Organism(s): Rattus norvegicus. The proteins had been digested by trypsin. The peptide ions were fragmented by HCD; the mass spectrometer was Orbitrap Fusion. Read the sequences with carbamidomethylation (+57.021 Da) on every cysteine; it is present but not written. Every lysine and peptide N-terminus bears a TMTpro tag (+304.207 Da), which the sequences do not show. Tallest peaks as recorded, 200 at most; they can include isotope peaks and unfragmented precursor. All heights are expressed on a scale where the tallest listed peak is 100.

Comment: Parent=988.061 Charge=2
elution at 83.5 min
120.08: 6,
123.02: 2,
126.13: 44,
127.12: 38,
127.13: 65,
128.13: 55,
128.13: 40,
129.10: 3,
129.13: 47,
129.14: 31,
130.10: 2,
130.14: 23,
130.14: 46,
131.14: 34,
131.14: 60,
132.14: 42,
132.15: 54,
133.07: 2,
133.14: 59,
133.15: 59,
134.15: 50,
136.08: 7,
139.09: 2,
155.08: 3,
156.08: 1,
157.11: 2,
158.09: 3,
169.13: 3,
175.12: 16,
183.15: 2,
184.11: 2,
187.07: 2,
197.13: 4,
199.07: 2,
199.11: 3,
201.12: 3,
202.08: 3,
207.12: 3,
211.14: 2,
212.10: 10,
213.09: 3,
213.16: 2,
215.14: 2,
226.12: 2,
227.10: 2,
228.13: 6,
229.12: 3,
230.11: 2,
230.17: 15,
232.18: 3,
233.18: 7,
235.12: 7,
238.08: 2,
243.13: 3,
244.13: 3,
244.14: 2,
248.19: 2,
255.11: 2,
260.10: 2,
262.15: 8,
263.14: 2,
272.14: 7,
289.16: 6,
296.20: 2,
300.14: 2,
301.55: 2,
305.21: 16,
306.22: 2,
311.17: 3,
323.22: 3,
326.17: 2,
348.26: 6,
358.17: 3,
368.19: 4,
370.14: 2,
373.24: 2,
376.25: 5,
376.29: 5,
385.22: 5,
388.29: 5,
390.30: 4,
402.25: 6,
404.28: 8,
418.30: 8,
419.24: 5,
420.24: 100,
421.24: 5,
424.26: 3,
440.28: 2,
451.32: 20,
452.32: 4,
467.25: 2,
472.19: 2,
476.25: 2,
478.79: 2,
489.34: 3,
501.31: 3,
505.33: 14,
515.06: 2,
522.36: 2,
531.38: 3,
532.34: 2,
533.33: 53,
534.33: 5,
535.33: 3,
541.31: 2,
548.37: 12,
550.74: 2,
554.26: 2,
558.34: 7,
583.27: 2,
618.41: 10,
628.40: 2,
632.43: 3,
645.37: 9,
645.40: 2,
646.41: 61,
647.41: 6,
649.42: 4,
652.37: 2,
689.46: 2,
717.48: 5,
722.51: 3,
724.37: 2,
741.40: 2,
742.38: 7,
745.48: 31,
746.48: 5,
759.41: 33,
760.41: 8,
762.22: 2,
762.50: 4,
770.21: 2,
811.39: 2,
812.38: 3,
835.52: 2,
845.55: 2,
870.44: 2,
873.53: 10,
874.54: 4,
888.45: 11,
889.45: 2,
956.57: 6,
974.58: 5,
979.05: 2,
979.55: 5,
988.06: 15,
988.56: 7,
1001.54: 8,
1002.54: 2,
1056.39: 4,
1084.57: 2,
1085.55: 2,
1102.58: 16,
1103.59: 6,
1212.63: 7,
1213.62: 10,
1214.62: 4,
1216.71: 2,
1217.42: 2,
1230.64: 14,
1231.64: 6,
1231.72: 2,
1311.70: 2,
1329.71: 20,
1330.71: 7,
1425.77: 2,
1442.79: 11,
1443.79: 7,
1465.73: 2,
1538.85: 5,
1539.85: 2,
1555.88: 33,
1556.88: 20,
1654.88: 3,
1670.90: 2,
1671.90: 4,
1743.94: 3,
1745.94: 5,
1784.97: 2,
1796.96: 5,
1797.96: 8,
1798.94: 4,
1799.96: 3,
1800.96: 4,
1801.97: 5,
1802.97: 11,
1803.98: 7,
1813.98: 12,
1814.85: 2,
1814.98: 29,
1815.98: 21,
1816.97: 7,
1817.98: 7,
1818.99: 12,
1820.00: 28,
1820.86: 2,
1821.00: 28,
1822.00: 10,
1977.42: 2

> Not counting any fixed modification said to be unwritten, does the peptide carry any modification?
No modification to report.

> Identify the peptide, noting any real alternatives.
DLLVQTLENSGVLNR (confident, 99%)

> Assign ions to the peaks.
| m/z | ion |
|---|---|
| 126.13 | reporter ion |
| 127.12 | reporter ion |
| 127.13 | reporter ion |
| 128.13 | reporter ion |
| 128.13 | reporter ion |
| 129.13 | reporter ion |
| 129.14 | reporter ion |
| 130.14 | reporter ion |
| 130.14 | reporter ion |
| 131.14 | reporter ion |
| 131.14 | reporter ion |
| 132.14 | reporter ion |
| 132.15 | reporter ion |
| 133.14 | reporter ion |
| 133.15 | reporter ion |
| 134.15 | reporter ion |
| 157.11 | y1-H2O |
| 158.09 | y1-NH3 |
| 175.12 | y1 |
| 197.13 | internal TL-H2O |
| 202.08 | internal NS |
| 212.10 | internal QT-H2O |
| 213.16 | internal LV |
| 215.14 | internal TL |
| 226.12 | internal SGV-H2O |
| 228.13 | internal VQ |
| 230.11 | internal QT |
| 243.13 | internal LE |
| 244.13 | internal SGV |
| 272.14 | y2-NH3 |
| 289.16 | y2 |
| 305.21 | cleaved tag |
| 306.22 | cleaved tag 13C |
| 358.17 | internal NSGV |
| 385.22 | y3-NH3 |
| 402.25 | y3 |
| 420.24 | b1 |
| 421.24 | b1 13C |
| 501.31 | y4 |
| 505.33 | a2 |
| 533.33 | b2 |
| 534.33 | b2 13C |
| 535.33 | b2 13C2 |
| 541.31 | y5-NH3 |
| 558.34 | y5 |
| 618.41 | a3 |
| 628.40 | b3-H2O |
| 645.37 | y6 |
| 646.41 | b3 |
| 647.41 | b3 13C |
| 717.48 | a4 |
| 741.40 | y7-H2O |
| 742.38 | y7-NH3 |
| 745.48 | b4 |
| 746.48 | b4 13C |
| 759.41 | y7 |
| 760.41 | y7 13C |
| 845.55 | a5 |
| 870.44 | y8-H2O |
| 873.53 | b5 |
| 874.54 | b5 13C |
| 888.45 | y8 |
| 889.45 | y8 13C |
| 956.57 | b6-H2O |
| 974.58 | b6 |
| 979.05 | prec-H2O^2+ |
| 979.55 | prec-NH3^2+ |
| 988.06 | prec^2+ |
| 988.56 | prec^2+ 13C |
| 1001.54 | y9 |
| 1002.54 | y9 13C |
| 1084.57 | y10-H2O |
| 1085.55 | y10-NH3 |
| 1102.58 | y10 |
| 1103.59 | y10 13C |
| 1212.63 | y11-H2O |
| 1213.62 | y11-NH3 |
| 1214.62 | y11-NH3 13C |
| 1216.71 | b8 |
| 1230.64 | y11 |
| 1231.64 | y11 13C |
| 1311.70 | y12-H2O |
| 1329.71 | y12 |
| 1330.71 | y12 13C |
| 1425.77 | y13-NH3 |
| 1442.79 | y13 |
| 1443.79 | y13 13C |
| 1538.85 | y14-NH3 |
| 1539.85 | y14-NH3 13C |
| 1555.88 | y14 |
| 1556.88 | y14 13C |

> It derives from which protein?
Centrosomal protein 43 (Cep43, Q4V7C1), residues 18 to 32.

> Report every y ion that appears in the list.
y1, y2, y3, y4, y5, y6, y7, y8, y9, y10, y11, y12, y13 and y14.

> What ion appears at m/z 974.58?
What appears at m/z 974.58 is b6, namely the first 6 residues (DLLVQT), charge 1+.